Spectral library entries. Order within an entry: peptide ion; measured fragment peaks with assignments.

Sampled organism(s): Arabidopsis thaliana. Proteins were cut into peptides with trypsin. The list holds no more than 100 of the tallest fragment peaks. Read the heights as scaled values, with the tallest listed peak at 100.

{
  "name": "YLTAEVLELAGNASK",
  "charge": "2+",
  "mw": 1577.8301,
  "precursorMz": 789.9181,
  "peaks": {"145.096": [8, "internal-TA-CO"], "147.112": [3, "y1"], "157.091": 6, "173.091": [18, "internal-TA"], "173.128": 6, "175.118": 2, "183.112": 2, "185.163": [2, "internal-VL-CO"], "197.127": [4, "internal-LT-H2O"], "201.104": 14, "202.081": 2, "213.159": [3, "internal-VL"], "214.081": 2, "215.138": [11, "internal-LT"], "223.107": 13, "228.133": 3, "229.117": [7, "internal-EV"], "234.144": [6, "y2"], "243.127": 10, "249.158": [76, "a2"], "251.101": 6, "268.164": 2, "277.151": [41, "b2"], "282.142": [2, "internal-AEV-H2O"], "284.123": [3, "internal-TAE-H2O"], "293.112": 3, "300.154": [7, "internal-AEV"], "302.133": [27, "internal-TAE"], "305.180": [11, "y3"], "314.142": [2, "internal-AGNA"], "332.198": 2, "333.180": 2, "334.174": 3, "342.200": [3, "internal-EVL"], "356.220": 2, "360.189": [20, "b3-H2O"], "369.186": 2, "373.206": 2, "378.200": [15, "b3"], "383.190": 2, "401.199": [13, "internal-TAEV"], "403.232": 4, "406.199": 2, "415.215": [4, "internal-LTAE"], "419.226": [10, "y4"], "431.226": [10, "b4-H2O"], "434.163": 3, "459.214": [2, "y5-NH3"], "463.212": 3, "465.195": 7, "476.244": [40, "y5"], "496.255": 4, "503.975": 2, "514.285": 7, "524.268": 2, "530.257": [2, "y6-NH3"], "533.261": 6, "547.281": [50, "y6"], "550.284": [4, "a5"], "560.271": [10, "b5-H2O"], "566.367": 2, "578.280": [9, "b5"], "598.362": 2, "625.316": 3, "632.326": 3, "635.342": 3, "643.328": [8, "y13-NH3++"], "651.338": 2, "655.362": 3, "660.364": [46, "y7"], "669.346": 2, "677.351": [4, "b6"], "713.399": 2, "725.849": 3, "738.385": 3, "752.381": 2, "756.411": 2, "771.395": [12, "y8-H2O"], "826.475": 3, "827.444": 2, "874.418": 2, "884.476": [5, "y9-H2O"], "902.488": [100, "y9"], "914.427": 13, "951.434": 3, "968.514": 2, "1001.554": [54, "y10"], "1008.472": 2, "1027.516": 8, "1038.467": 11, "1109.507": 8, "1112.581": [4, "y11-H2O"], "1130.600": [54, "y11"], "1172.591": 8, "1183.624": [6, "y12-H2O"], "1201.637": [40, "y12"], "1284.654": 3, "1302.680": [91, "y13"], "1337.621": 8, "1393.760": 16}
}
Est. probability: 99%

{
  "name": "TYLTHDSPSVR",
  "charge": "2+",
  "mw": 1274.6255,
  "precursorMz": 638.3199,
  "peaks": {"144.320": 2, "145.709": 3, "147.112": 3, "158.092": [3, "y1-NH3"], "160.605": 2, "175.119": [17, "y1"], "192.100": 4, "193.096": 4, "215.138": [6, "internal-LT"], "237.123": [100, "a2"], "239.112": [12, "internal-TH"], "253.092": [11, "internal-HD"], "255.838": 2, "265.118": [71, "b2"], "308.319": 3, "354.140": [6, "internal-THD"], "359.165": 4, "374.953": 3, "378.201": [15, "b3"], "399.198": [68, "y7++"], "441.246": [5, "y4-NH3"], "449.721": [34, "y8++"], "458.273": [21, "y4"], "467.220": 3, "479.250": [5, "b4"], "506.264": [25, "y9++"], "545.303": [96, "y5"], "588.309": 12, "620.311": 4, "629.311": [22, "prec-H2O++"], "630.305": 9, "642.330": 4, "660.330": [93, "y6"], "731.338": [9, "b6"], "770.967": 3, "797.389": [79, "y7"], "898.436": [98, "y8"], "1011.516": [54, "y9"], "1148.572": 5, "1153.877": 4}
}
Est. probability: 99%

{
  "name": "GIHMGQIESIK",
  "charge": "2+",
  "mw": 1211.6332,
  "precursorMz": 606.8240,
  "peaks": {"143.117": [16, "a2"], "147.112": [26, "y1"], "169.057": 2, "175.120": 3, "183.112": 2, "184.047": 3, "186.087": [3, "internal-GQ"], "193.108": 7, "215.136": 2, "216.098": 2, "241.111": [3, "internal-HM-CO"], "258.142": 3, "269.106": [19, "internal-HM"], "287.338": 3, "290.160": [43, "b3-H2O"], "308.171": [65, "b3"], "312.156": 5, "345.138": 5, "347.227": [13, "y3"], "387.184": 6, "439.209": [6, "b4"], "468.710": [4, "b9-NH3++"], "476.270": [6, "y4"], "491.917": 4, "518.280": 5, "521.769": [100, "y9++"], "580.307": 8, "589.306": 5, "589.810": 6, "624.290": [15, "b6"], "681.354": 7, "696.308": 7, "737.378": [7, "b7"], "742.346": 5, "765.335": 5, "774.430": [72, "y7"], "810.397": 5, "840.403": 5, "866.415": [10, "b8"], "905.472": [84, "y8"], "935.433": [15, "b9-H2O"], "1042.533": [19, "y9"]}
}
Est. probability: 99%

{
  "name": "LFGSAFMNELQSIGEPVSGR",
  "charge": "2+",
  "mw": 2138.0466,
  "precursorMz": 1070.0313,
  "peaks": {"158.094": [1, "y1-NH3"], "169.132": [1, "internal-PV-CO"], "175.117": [7, "y1"], "187.142": 1, "197.127": [2, "internal-PV"], "198.086": [5, "internal-QS-H2O"], "216.096": [2, "internal-QS"], "226.117": 1, "227.101": [2, "internal-EP"], "232.138": [7, "y2"], "233.163": [10, "a2"], "254.148": 2, "261.158": [9, "b2"], "266.149": 1, "274.116": [2, "internal-FGS-H2O"], "279.114": [1, "internal-FM"], "284.149": 3, "287.170": 1, "292.127": [2, "internal-FGS"], "311.171": [1, "internal-LQS-H2O"], "318.178": [4, "b3"], "319.170": [23, "y3"], "326.169": [1, "internal-EPV"], "329.179": [4, "internal-LQS"], "335.169": 4, "345.153": 5, "357.174": [5, "internal-NEL"], "360.190": 2, "363.163": [4, "internal-FGSA"], "375.130": [2, "internal-MNE"], "387.201": [2, "b4-H2O"], "401.217": 1, "403.235": 1, "405.210": [2, "b4"], "414.268": 3, "418.240": [2, "y4"], "430.243": 2, "431.227": 4, "448.251": [6, "a5"], "455.261": 1, "458.235": [6, "b5-H2O"], "465.212": 1, "476.246": [6, "b5"], "482.240": 1, "484.246": 1, "488.213": [1, "internal-MNEL"], "492.223": 2, "494.204": 2, "495.259": 3, "496.256": 1, "498.263": [5, "y5-NH3"], "510.230": 4, "515.290": [99, "y5"], "522.196": [2, "internal-FMNE"], "560.286": 1, "578.294": 3, "595.317": [5, "a6"], "605.300": [5, "b6-H2O"], "607.286": 5, "623.313": [4, "b6"], "633.332": 2, "639.416": 5, "641.277": 1, "644.334": [11, "y6"], "678.356": 2, "683.333": 2, "701.352": [100, "y7"], "720.263": 2, "728.363": 2, "736.351": 2, "754.356": [2, "b7"], "775.356": 2, "814.436": [25, "y8"], "823.386": 2, "830.380": 5, "834.365": 2, "850.370": 2, "851.370": [5, "b8-NH3"], "868.407": 2, "901.467": [61, "y9"], "963.442": 2, "980.418": [9, "b9-NH3"], "997.433": [12, "b9"], "1012.505": [12, "y10-NH3"], "1029.524": [52, "y10"], "1059.506": 2, "1110.521": [6, "b10"], "1142.604": [49, "y11"], "1185.550": 3, "1220.591": 2, "1238.575": [4, "b11"], "1253.653": 5, "1271.658": [30, "y12"], "1326.640": 1, "1368.672": [8, "y13-NH3"], "1385.693": [76, "y13"], "1421.705": 4, "1516.730": [65, "y14"], "1663.795": [53, "y15"], "1878.879": [16, "y18"]}
}
Est. probability: 99%